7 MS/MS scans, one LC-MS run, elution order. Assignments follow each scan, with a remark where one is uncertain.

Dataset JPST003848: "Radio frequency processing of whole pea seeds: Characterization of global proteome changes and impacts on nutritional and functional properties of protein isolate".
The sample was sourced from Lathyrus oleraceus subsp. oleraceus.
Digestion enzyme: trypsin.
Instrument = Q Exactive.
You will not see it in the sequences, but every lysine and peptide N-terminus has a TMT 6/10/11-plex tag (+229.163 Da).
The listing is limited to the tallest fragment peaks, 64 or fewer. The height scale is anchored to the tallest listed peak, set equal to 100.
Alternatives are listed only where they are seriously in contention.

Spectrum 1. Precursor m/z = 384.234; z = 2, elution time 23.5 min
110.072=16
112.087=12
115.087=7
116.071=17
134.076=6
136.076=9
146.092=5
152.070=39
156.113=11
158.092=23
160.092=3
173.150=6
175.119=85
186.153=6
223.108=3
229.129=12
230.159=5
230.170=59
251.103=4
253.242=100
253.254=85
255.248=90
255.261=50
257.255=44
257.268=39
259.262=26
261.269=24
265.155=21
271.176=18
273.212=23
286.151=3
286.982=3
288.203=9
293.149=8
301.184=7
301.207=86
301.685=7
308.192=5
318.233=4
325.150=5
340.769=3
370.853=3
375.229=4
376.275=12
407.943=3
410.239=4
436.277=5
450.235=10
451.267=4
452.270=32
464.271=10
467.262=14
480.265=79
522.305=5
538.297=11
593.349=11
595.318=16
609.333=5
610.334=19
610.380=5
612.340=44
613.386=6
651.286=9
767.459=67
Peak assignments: no ion series assigned
Candidates, best first: unidentified
Neutral mass: 766.453 Da

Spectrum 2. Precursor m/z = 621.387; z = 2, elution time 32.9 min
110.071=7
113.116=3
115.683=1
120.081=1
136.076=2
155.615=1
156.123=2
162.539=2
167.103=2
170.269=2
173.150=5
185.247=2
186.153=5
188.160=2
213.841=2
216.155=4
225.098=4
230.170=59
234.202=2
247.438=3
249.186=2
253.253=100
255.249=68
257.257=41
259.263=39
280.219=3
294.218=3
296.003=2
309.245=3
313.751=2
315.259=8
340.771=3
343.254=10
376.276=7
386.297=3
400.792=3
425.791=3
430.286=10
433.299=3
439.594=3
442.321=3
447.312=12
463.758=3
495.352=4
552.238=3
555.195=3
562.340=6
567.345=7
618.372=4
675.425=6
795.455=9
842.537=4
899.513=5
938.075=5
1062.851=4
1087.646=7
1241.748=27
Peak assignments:
376.276	y1
447.312	y2
562.340	y3
675.425	y4
899.513	y6
343.254	b1
430.286	b2
567.345	b3
795.455	b5
315.259	a1
110.071	immonium H
230.170	cleaved tag
Candidates, best first:
- ISHLDAK - 0.90
Mods: only the fixed ones
Share of listed intensity explained: 27%
Bond coverage: 6 of 6
Neutral mass: 1240.759 Da
Order taken from the database: none

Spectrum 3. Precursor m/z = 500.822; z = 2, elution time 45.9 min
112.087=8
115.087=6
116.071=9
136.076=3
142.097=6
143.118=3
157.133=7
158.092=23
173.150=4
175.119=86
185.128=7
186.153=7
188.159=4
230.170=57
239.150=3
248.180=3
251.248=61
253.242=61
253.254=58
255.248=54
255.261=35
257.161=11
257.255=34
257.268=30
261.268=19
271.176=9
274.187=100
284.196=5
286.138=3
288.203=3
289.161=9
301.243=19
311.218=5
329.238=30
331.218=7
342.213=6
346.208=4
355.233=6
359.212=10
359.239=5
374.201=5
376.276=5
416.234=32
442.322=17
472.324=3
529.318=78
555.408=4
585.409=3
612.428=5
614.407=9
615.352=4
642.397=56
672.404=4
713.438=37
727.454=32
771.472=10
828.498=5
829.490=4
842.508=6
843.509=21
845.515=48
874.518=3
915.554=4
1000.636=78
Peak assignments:
175.119	y1
288.203	y2
359.239	y3
472.324	y4
585.409	y5
359.212	b1
416.234	b2
529.318	b3
642.397	b4
713.438	b5
158.092	y1-NH3
271.176	y2-NH3
342.213	y3-NH3
331.218	a1
614.407	a4
1000.636	precursor
284.196	internal GII
355.233	internal GIIA
112.087	immonium R-NH3
230.170	cleaved tag
Candidates, best first:
- EGIIALR - 0.85
Mods: only the fixed ones
Share of listed intensity explained: 40%
Bond coverage: 6 of 6
Neutral mass: 999.629 Da
Order taken from the database: none

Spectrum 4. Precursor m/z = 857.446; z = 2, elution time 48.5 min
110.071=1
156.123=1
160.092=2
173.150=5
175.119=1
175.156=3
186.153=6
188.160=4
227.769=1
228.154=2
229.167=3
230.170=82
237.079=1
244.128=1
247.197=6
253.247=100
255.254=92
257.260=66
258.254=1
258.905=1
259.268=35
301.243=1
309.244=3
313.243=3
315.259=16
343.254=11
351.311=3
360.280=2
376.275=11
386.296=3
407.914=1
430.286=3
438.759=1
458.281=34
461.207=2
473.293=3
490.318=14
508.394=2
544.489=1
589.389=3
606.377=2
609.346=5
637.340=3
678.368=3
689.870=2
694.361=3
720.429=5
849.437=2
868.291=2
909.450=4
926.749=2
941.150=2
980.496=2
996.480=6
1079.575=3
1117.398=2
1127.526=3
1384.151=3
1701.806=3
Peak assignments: no ion series assigned
Candidates, best first: no peptide assigned
Neutral mass: 1712.877 Da

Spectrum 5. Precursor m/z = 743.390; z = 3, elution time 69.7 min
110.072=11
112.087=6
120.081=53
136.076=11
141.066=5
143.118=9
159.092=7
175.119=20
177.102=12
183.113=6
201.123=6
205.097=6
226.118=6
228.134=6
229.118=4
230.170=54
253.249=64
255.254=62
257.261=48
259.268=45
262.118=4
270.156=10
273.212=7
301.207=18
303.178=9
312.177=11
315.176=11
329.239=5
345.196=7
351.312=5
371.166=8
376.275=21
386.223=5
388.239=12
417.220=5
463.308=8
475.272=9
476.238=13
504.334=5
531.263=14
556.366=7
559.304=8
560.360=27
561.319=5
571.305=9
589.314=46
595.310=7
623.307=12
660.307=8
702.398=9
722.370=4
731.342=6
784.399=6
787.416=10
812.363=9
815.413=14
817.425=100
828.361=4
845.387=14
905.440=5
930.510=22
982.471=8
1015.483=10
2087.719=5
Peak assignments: no ion series assigned
Candidates, best first: unknown
Neutral mass: 2227.148 Da

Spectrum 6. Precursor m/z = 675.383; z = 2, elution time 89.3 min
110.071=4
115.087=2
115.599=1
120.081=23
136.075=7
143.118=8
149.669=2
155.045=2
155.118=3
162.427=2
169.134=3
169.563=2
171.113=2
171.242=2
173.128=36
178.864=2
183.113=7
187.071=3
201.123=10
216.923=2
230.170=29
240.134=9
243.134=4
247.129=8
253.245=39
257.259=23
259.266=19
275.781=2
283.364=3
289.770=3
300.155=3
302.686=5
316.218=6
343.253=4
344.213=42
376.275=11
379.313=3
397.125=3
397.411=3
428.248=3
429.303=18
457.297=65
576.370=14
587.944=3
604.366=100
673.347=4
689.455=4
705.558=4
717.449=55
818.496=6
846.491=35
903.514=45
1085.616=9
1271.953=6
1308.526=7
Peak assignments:
247.129	y2
344.213	b1
457.297	b2
604.366	b3
717.449	b4
846.491	b5
903.514	b6
1085.616	b8-H2O
316.218	a1
429.303	a2
576.370	a3
689.455	a4
818.496	a5
143.118	internal GL-CO
171.113	internal GL
173.128	internal LS-CO
183.113	internal LS-H2O
187.071	internal EG
201.123	internal LS
243.134	internal LE
300.155	internal LEG
120.081	immonium F
230.170	cleaved tag
Candidates, best first:
- NLFLEGLSID - 0.85
Mods: only the fixed ones
Share of listed intensity explained: 74%
Bond coverage: 7 of 9
Neutral mass: 1348.751 Da
Order taken from the database: L7-S8, I9-D10

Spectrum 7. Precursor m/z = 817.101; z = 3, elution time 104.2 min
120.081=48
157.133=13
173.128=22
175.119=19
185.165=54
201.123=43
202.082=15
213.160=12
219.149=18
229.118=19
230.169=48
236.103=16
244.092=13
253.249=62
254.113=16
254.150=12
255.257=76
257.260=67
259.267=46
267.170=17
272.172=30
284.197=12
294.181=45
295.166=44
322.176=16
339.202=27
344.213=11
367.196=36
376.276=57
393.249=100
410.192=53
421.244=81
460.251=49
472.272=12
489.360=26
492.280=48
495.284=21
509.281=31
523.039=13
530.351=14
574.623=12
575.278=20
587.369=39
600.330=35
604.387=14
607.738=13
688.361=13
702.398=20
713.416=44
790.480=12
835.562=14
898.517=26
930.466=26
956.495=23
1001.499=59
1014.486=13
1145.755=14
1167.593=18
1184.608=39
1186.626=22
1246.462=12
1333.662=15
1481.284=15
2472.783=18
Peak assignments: no ion series assigned
Candidates, best first: no reliable match
Neutral mass: 2448.281 Da
Several fragments fit a peptide of similar m/z: NQQLQDLDLFVNSVDLK (3+), giving y1 376.276, b2 472.272, y2 489.360, b3 600.330, y3 604.387, b4 713.416, b6 956.495, b8 1184.608